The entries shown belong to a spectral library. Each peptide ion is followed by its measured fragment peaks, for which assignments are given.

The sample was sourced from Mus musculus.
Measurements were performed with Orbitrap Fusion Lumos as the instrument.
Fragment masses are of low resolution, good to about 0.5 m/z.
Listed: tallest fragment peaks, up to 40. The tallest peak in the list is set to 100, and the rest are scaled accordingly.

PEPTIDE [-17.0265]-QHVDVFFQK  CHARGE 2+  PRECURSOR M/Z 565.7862
249.1=100 "b2+"
463.2=56 "b4+"
221.1=53 "a2+"
562.2=38 "b5+"
129.1=34 "y1-H2O+"
534.2=25 "a5+"
258.2=23
147.1=23 "y1+"
658.3=20
130.1=20
464.1=19 "b4+ M+1"
348.2=19 "b3+"
545.2=19 "b5-NH3+"
217.1=17
404.5=17
422.2=16 "y3+"
515.5=14
757.3=14
362.1=12
569.2=12 "y4+"
709.3=12 "b6+"
276.1=12
257.2=11 "y2-H2O+"
376.3=11
275.2=11 "y2+"
250.0=11
314.3=11
240.1=11
120.2=10
175.1=10
199.1=10
387.2=10
563.2=10 "b5+ M+1"
446.2=10
215.1=9
535.3=9
423.1=9
267.2=9
218.2=9
783.3=9 "y6+"
Certainty: 0.99

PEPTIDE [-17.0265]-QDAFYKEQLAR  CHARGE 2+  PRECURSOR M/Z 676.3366
744.4=100 "y6+"
979.3=85
616.3=84 "y5+"
175.2=58 "y1+"
907.4=57 "y7+"
233.2=56
136.1=52 "imm(Y)"
129.1=52
261.1=49
745.3=47 "y6+ M+1"
487.2=39 "y4+"
908.4=37 "y7+ M+1"
617.2=32 "y5+ M+1"
120.2=32 "imm(F)"
417.2=27
811.3=25
187.1=23
385.2=23
490.3=22
837.4=21 "a7+"
851.3=20
582.2=18
246.2=17 "y2+"
882.3=17
453.1=17
980.2=17
598.2=17 "y5-H2O+"
298.1=16 "b3+"
445.1=15 "b4+"
373.0=15 "y6++"
183.1=15
283.2=15
865.3=15 "b7+"
359.1=14 "y3+"
199.0=14 "a2+"
854.3=14
576.2=14
599.3=12
292.1=12
191.1=12
Certainty: 0.98